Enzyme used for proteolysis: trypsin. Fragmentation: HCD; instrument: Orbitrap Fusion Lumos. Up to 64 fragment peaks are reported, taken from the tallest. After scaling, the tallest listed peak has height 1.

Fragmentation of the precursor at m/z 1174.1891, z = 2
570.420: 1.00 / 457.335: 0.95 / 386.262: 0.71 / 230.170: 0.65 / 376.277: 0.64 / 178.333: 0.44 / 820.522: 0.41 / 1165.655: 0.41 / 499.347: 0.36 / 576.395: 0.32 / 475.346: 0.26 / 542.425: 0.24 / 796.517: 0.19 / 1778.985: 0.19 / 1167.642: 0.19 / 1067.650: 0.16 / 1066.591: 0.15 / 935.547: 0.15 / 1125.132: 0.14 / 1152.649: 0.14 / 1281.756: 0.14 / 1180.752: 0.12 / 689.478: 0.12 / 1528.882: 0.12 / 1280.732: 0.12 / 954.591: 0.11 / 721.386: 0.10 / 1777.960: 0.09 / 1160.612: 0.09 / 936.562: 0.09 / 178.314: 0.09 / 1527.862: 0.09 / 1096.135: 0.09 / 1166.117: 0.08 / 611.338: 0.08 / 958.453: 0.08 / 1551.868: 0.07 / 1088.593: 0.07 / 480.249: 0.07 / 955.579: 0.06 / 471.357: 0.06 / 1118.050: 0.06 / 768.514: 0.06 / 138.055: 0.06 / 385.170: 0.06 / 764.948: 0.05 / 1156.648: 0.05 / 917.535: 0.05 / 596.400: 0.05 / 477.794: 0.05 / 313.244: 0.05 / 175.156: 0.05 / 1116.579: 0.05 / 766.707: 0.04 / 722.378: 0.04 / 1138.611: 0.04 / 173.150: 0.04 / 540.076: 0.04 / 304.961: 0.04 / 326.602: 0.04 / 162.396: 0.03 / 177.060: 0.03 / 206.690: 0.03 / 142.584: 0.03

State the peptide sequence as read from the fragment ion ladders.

The uncharged mass of the precursor at m/z 1174.1891 (2+) is 2346.364 Da.

y series, reading in from the C-terminus, initial value water plus a proton (19.018):
y1 376.277: +357.259 = K(+229.16)
y2 475.346: +99.069 = V
y3 576.395: +101.049 = T
y4 689.478: +113.083 = L/I
y5 820.522: +131.044 = M
y6 935.547: +115.025 = D
y7 1066.591: +131.044 = M
y8 1167.642: +101.051 = T
y9 1280.732: +113.090 = L/I
y? 1551.868: +271.136 = a gap (could be D + R, in either order)
y? 1777.960: +226.092 = a gap (could be E + P, in either order)
MH+ - last y ion: 569.41 = residues left unassigned

In the b series, reading runs from the N-terminus and begins at a proton (1.007):
b2 457.335: +456.328 = a gap (could be K(+229.16) + V, in either order)
b3 570.420: +113.085 = L/I
b5 796.517: +226.097 = a gap (could be E + P, in either order)
b7 954.591: +158.074 = a gap (could be A + S, or G + T, in either order)
b9 1180.752: +226.161 = maybe L/I + L/I
b? 1527.862: +347.110 = residues left unassigned

Between the cleavages of b 954.591 and y 1280.732, by the precursor mass: 113.06 = L/I

Together the steps give {456.328}L{226.097}{158.074}LLTMDMLTVK[TMT6plex], with each open stretch written as its mass. Any L could be I.

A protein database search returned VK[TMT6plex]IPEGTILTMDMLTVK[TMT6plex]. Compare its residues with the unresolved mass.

456.328 = VK[TMT6plex] (calculated 456.326)
226.097 = PE (calculated 226.095)
158.074 = GT (calculated 158.069)
Its calculated mass is 2346.367 Da, and the precursor gives 2346.364.

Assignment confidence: 99%
Marked peaks:
mz,ion
570.420,b3
457.335,b2
230.170,intact tag
376.277,y1
820.522,y5
576.395,y3
475.346,y2
542.425,a3
796.517,b5
1167.642,y8
1066.591,y7
935.547,y6
1180.752,b9
689.478,y4
1280.732,y9
954.591,b7
1777.960,y14
936.562,b7-H2O
1527.862,b12
611.338,int PEGTIL
1551.868,y12
917.535,y6-H2O